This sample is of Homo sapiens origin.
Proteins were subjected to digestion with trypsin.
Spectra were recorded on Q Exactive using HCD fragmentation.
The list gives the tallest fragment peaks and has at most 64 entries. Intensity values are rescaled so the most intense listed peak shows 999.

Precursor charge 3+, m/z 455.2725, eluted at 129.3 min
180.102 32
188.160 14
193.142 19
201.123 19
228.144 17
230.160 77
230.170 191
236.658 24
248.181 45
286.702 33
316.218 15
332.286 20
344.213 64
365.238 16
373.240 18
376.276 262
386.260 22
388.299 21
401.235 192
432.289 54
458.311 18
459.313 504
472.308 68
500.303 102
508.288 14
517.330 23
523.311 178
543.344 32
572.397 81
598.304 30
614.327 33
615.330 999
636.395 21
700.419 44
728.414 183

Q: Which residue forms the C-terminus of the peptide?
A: Lysine, written K.

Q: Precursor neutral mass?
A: 1362.796 Da, the result of (m/z minus 1.00728) times 3.

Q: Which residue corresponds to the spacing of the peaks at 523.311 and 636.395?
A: Delta = 113.084; match: leucine or isoleucine (L/I) (residue mass 113.084).

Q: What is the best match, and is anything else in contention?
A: (+229.16)-NGVDLLM(+15.99)K(+229.16) 0.99

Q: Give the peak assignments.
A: 230.170 -> cleaved tag, 316.218 -> a1, 344.213 -> b1, 373.240 -> a2, 376.276 -> y1, 401.235 -> b2, 459.313 -> y2-CH4SO, 472.308 -> a3, 500.303 -> b3, 523.311 -> y2, 572.397 -> y3-CH4SO, 598.304 -> b4-NH3, 615.330 -> b4, 636.395 -> y3, 700.419 -> a5, 728.414 -> b5

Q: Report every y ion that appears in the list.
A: y1, y2 and y3.

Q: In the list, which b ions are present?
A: b1, b2, b3, b4 and b5.

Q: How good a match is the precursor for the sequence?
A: The deviation from the calculated m/z of 455.2722 is +0.7 ppm.